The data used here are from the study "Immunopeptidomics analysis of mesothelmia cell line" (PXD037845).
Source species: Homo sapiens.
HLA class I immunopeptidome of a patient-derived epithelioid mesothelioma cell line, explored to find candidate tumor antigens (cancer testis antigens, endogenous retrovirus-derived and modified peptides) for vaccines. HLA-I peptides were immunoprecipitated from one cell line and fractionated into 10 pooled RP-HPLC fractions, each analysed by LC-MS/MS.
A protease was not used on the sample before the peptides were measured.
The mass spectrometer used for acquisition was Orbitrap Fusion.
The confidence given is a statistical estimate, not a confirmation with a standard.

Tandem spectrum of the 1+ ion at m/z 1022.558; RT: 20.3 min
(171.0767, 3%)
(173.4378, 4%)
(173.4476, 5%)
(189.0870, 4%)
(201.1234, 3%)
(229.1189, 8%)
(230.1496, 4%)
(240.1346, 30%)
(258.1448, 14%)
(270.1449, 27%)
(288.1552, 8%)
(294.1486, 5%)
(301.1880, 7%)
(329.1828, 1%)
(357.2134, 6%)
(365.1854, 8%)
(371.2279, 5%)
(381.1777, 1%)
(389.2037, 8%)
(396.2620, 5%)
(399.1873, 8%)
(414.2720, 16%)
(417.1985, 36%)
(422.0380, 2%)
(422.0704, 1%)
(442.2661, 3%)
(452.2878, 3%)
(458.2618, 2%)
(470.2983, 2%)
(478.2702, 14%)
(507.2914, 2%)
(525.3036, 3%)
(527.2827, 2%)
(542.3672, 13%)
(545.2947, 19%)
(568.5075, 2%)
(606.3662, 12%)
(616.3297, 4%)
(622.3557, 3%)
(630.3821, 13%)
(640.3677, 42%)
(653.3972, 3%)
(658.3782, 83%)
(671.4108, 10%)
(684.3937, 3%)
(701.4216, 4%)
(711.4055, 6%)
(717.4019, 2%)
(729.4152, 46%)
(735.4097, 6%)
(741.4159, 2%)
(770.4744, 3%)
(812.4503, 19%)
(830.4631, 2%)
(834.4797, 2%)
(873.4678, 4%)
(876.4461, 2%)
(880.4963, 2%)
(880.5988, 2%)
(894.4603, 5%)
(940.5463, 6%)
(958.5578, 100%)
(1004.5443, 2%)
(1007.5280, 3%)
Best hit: STVEKIAM[Oxidation]K (99%)
Monoisotopic mass: 1021.5478 Da; Explained intensity: 85%; Bonds covered: 7 of 8; Protein: SEC14-like protein 1 (SEC14L1, Q92503); Organism: Homo sapiens; Observed mass: 1021.551 Da; Residues whose order the peaks leave open: S1-T2
Peak labels:
* 189.0870 = b2
* 201.1234 = internal TV
* 229.1189 = internal VE
* 230.1496 = y2-CH4SO
* 240.1346 = internal EK-H2O
* 258.1448 = internal EK
* 288.1552 = b3
* 294.1486 = y2
* 301.1880 = y3-CH4SO
* 357.2134 = internal VEK
* 365.1854 = y3
* 371.2279 = internal EKI
* 389.2037 = a4
* 399.1873 = b4-H2O
* 414.2720 = y4-CH4SO
* 417.1985 = b4
* 442.2661 = internal EKIA
* 458.2618 = internal TVEK
* 470.2983 = internal VEKI
* 478.2702 = y4
* 527.2827 = b5-H2O
* 542.3672 = y5-CH4SO
* 545.2947 = b5
* 606.3662 = y5
* 630.3821 = a6
* 640.3677 = b6-H2O
* 658.3782 = b6
* 671.4108 = y6-CH4SO
* 701.4216 = a7
* 711.4055 = b7-H2O
* 717.4019 = y6-H2O
* 729.4152 = b7
* 735.4097 = y6
* 770.4744 = y7-CH4SO
* 812.4503 = b8-CH4SO
* 834.4797 = y7
* 876.4461 = b8
* 958.5578 = p-CH4SO
* 1004.5443 = p-H2O